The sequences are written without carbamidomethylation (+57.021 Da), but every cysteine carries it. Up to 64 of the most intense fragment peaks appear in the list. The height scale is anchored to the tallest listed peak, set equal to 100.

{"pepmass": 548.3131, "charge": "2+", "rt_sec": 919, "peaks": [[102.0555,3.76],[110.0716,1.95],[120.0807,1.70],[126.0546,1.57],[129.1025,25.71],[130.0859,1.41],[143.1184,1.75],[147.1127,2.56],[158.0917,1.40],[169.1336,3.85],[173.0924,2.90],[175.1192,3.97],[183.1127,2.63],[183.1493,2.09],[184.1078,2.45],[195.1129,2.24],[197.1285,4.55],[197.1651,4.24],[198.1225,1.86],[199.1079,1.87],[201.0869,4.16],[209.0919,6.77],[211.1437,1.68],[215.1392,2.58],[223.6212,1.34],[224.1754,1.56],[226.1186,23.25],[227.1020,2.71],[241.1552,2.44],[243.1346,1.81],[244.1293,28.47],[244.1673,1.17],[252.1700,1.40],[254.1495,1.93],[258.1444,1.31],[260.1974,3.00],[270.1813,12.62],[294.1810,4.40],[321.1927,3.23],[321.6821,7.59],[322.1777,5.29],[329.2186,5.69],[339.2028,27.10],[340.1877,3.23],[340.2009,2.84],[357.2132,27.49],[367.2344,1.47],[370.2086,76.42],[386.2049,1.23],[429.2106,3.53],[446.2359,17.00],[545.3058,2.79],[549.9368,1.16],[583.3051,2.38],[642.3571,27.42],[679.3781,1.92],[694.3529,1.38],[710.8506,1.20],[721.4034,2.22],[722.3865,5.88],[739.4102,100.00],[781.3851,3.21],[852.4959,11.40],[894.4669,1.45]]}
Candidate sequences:
- DKLPPVPSSR - confident, 99%
Calculated monoisotopic mass: 1094.6084 Da | Explained intensity: 76% | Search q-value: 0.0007 | From protein: E3 ubiquitin-protein ligase CBL (CBL, P22681) | Species: Homo sapiens | Precursor neutral mass: 1094.612 Da | Order taken from the database: D1-K2, P7-S9
What each peak is: 158.0917 is y1-NH3 | 169.1336 is internal PV-CO | 175.1192 is y1 | 183.1493 is internal LP-CO | 195.1129 is internal PP | 197.1285 is internal PV | 211.1437 is internal LP | 226.1186 is b2-H2O | 227.1020 is b2-NH3 | 244.1293 is b2 | 294.1810 is internal PPV | 321.6821 is y6++ | 329.2186 is a3 | 339.2028 is b3-H2O | 340.1877 is b3-NH3 | 357.2132 is b3 | 370.2086 is y7++ | 429.2106 is y4-NH3 | 446.2359 is y4 | 545.3058 is y5 | 642.3571 is y6 | 721.4034 is y7-H2O | 722.3865 is y7-NH3 | 739.4102 is y7 | 852.4959 is y8

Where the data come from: The sample was obtained from Homo sapiens. The sample: strain: 5-8F nasopharyngeal carcinoma cell line; material: cell lysate; health: nasopharyngeal carcinoma; extract: anti-EphA2 co-immunoprecipitate, SDS-PAGE in-gel tryptic digest. Proteins were subjected to digestion with trypsin. Spectra were acquired by HCD fragmentation; the instrument was Q Exactive.